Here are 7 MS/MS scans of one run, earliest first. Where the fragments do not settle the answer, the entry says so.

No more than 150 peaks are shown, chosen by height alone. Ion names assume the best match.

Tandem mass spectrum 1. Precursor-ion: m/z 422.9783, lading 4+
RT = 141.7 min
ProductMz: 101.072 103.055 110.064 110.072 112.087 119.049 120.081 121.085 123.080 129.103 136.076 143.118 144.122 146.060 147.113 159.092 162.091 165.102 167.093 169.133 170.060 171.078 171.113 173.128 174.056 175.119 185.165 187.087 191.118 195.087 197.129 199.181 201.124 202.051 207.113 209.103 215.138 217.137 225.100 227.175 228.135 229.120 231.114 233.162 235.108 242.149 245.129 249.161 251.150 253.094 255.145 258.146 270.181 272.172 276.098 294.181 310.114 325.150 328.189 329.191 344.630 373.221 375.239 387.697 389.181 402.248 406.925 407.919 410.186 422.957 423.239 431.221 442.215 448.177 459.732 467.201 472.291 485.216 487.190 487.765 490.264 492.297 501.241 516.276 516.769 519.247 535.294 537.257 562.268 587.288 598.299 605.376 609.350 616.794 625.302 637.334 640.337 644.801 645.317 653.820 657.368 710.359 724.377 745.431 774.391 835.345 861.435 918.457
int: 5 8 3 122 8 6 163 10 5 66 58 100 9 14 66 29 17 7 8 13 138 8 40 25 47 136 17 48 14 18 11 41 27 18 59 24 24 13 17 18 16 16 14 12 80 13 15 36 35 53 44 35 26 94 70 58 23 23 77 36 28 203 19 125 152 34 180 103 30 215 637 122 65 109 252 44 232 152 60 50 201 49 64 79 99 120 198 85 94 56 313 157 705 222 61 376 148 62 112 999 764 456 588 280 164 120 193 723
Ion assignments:
Imm-H	110.07
Imm-R-NH3	112.09
a2+	129.10
internal-GI-CO	143.12
internal-GI-CO 13C	144.12
Imm-W	159.09
internal-GH-CO	167.09
internal-GI	171.11
internal-VT-CO	173.13
y1+	175.12
internal-GH	195.09
internal-IL-CO	199.18
internal-VT	201.12
internal-HD-CO	225.10
internal-IL	227.18
y4-NH3++	228.14
internal-HD	253.09
y2-NH3+	255.15
b3+	270.18
y2+	272.17
internal-GW[Dioxidation]	276.10
internal-GHD	310.11
y3+	373.22
internal-LGW[Dioxidation]	389.18
y7++	431.22
y8++	459.73
y4+	472.29
y9++	516.28
y5+	609.35
y10-NH3++	616.79
y10++	625.30
y11++	653.82
y12++	710.36
y6+	724.38
y7+	861.44
y8+	918.46
Peptide call: VGILGW[Dioxidation]LGHDHVTPR
Certainty: probable

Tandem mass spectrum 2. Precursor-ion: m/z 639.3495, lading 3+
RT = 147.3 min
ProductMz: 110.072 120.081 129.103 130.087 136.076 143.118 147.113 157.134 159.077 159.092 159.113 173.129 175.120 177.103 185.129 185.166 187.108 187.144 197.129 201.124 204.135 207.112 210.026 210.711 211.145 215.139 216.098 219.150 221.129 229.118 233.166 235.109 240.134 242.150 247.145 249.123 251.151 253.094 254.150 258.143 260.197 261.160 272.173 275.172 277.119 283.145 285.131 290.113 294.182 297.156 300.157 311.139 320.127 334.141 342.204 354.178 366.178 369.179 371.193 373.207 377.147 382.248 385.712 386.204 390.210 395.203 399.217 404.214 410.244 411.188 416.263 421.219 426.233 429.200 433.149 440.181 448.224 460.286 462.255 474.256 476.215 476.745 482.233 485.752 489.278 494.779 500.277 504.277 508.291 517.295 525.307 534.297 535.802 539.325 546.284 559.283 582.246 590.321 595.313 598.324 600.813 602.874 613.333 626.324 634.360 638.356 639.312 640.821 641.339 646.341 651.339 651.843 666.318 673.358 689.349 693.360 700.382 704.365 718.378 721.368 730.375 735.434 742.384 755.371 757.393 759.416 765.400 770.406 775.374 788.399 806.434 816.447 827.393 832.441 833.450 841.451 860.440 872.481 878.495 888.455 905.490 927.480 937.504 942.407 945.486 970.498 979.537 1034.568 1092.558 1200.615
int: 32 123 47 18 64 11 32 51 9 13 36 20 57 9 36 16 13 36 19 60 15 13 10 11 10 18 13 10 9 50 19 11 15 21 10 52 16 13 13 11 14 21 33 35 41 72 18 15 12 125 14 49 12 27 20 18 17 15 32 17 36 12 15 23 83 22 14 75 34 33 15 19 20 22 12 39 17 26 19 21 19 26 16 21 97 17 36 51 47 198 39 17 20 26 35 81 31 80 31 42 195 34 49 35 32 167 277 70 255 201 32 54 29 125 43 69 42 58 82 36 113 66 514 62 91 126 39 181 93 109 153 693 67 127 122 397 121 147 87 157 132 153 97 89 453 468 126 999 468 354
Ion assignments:
y1+	175.12
a2+	201.12
b2+	229.12
b3+	342.20
y4+	460.29
y9++	494.78
y11++	600.81
y12++	651.34
y12++ 13C	651.84
y6+	704.37
y14-H2O++	721.37
y14++	730.38
y7+	832.44
y7+ 13C	833.45
y11+	1200.62
Peptide call: DLLISATPDGVKEDLTAR at M+2
Certainty: favoured

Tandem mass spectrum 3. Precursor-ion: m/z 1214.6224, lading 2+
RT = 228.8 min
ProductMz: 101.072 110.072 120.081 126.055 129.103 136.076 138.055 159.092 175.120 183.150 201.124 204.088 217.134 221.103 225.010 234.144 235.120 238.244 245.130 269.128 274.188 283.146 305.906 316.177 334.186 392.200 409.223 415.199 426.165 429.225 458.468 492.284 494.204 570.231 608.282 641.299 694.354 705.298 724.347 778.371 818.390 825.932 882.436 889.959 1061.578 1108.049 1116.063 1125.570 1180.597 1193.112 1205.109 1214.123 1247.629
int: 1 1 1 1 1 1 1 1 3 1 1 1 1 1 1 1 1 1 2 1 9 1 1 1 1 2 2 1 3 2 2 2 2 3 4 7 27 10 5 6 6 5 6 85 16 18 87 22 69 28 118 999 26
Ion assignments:
Imm-H	110.07
Imm-F	120.08
y1+	175.12
internal-TV	201.12
internal-PH	235.12
y2+	274.19
b3-H2O+	316.18
b3+	334.19
y6+	694.35
b7+	778.37
y15++	889.96
y19++	1116.06
y10+	1180.60
prec-H2O++	1205.11
prec++	1214.12
b11+	1247.63
Peptide call: VPHTVDEEALRPIFESFGEVR at M+1
Certainty: probable

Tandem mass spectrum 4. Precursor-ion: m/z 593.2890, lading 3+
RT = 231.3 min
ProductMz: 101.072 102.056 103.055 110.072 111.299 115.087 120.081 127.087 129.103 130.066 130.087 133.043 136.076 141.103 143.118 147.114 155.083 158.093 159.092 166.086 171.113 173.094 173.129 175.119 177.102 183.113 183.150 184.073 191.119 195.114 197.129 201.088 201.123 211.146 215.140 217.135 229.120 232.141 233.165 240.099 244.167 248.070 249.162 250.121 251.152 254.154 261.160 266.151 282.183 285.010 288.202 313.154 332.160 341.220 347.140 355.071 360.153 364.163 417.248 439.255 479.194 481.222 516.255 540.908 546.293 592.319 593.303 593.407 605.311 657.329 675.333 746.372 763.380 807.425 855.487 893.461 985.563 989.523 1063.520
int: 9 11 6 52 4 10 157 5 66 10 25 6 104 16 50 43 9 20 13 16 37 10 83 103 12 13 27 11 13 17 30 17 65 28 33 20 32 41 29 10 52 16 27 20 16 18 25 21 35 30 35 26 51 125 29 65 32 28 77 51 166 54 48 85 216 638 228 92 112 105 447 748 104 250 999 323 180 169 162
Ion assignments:
Imm-E	102.06
Imm-H	110.07
b3-H2O++	120.08
Imm-C(cam)	133.04
Imm-Y	136.08
y1-NH3+	158.09
y1+	175.12
y2+	288.20
y3+	417.25
b9++	516.26
y4+	546.29
y5-H2O+	657.33
y5+	675.33
y6+	746.37
Peptide call: KGARC[Carbamidomethyl]SYAHAEEELR at M+1
Certainty: probable

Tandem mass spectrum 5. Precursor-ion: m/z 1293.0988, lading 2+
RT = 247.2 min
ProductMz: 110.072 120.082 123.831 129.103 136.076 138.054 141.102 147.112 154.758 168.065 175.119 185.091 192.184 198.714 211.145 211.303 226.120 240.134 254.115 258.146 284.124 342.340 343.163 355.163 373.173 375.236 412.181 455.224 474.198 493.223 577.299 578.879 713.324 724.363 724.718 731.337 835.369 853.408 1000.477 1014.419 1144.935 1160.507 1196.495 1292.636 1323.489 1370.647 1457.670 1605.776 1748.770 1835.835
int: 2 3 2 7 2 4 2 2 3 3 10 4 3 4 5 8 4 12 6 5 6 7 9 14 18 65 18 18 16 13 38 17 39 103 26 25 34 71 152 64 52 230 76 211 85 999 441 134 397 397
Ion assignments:
Imm-F	120.08
y1+	175.12
internal-SP	185.09
internal-PL	211.15
b2-H2O+	240.13
b2+	258.15
b3-H2O+	355.16
b3+	373.17
y3+	375.24
y5+	577.30
y6+	724.36
b7-H2O+	731.34
y7+	853.41
y8+	1000.48
y9+	1160.51
y11+	1370.65
y12+	1457.67
y16+	1835.84
Peptide call: EKDAGTFSGSFSPLC[Carbamidomethyl]FEFSDSLR at M+1
Certainty: secure

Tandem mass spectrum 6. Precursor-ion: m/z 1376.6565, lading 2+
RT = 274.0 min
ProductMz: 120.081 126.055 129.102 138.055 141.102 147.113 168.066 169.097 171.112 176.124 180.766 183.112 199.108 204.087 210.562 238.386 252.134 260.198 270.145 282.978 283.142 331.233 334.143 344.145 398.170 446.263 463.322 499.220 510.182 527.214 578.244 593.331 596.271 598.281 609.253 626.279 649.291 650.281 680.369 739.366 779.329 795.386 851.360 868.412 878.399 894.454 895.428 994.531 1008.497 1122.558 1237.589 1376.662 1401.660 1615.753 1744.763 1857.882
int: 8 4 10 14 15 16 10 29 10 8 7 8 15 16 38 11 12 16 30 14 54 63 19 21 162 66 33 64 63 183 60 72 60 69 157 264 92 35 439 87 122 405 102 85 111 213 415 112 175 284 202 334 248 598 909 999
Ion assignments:
Imm-F	120.08
y1-H2O+	129.10
a2+	141.10
y1+	147.11
b2+	169.10
internal-PT-CO	171.11
internal-PT	199.11
b3-H2O+	252.13
y2+	260.20
b3+	270.15
internal-PAN	283.14
y3+	331.23
internal-DEV	344.15
internal-PAND	398.17
y4+	446.26
internal-PANDE	527.21
y5+	593.33
internal-PTPAND	596.27
internal-PANDEV	626.28
b7-H2O+	649.29
b7-NH3+	650.28
y6+	680.37
b8-NH3+	779.33
y7+	795.39
b9-NH3+	878.40
y8+	894.45
b9+	895.43
b10+	1008.50
y10+	1122.56
y11+	1237.59
y14+	1615.75
y15+	1744.76
y16+	1857.88
Peptide call: APTPANDEVIETNYDEVVDSFDALK
Certainty: secure

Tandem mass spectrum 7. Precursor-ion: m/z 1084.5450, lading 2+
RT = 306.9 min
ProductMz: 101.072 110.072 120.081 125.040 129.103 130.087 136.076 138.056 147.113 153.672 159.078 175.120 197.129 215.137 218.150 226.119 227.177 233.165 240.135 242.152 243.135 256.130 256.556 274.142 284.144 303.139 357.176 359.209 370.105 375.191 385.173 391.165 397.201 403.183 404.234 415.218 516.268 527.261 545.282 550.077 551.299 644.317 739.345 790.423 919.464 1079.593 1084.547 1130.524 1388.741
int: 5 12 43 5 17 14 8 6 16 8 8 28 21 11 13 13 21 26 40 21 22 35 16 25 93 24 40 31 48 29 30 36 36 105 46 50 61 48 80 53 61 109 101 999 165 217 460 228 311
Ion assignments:
Imm-Q	101.07
Imm-F	120.08
y1-H2O+	129.10
y1-NH3+	130.09
y1+	147.11
internal-VP	197.13
internal-EI-CO	215.14
y2+	218.15
internal-IL	227.18
internal-PAA	240.14
internal-EI	243.14
b3-H2O+	256.13
b3+	274.14
a4+	375.19
b4-H2O+	385.17
b4+	403.18
y3+	404.23
internal-TAEI	415.22
b5+	516.27
y4+	551.30
internal-PAAFWA	644.32
y7+	790.42
prec++	1084.55
Peptide call: TTAEILFN[Deamidated]EMQVPAAFWAK
Certainty: uncertain
Competing matches: TTAEILFNEMQ[Deamidated]VPAAFWAK, outside chance; TTAEILFNEMQVPAAFWAK at M+1, outside chance
Deamidation and a 13C precursor both add about 1 Da.

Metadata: Species listed for the study: Homo sapiens and Toxoplasma gondii RH. The proteins were cleaved with trypsin. Which instrument? Q Exactive HF.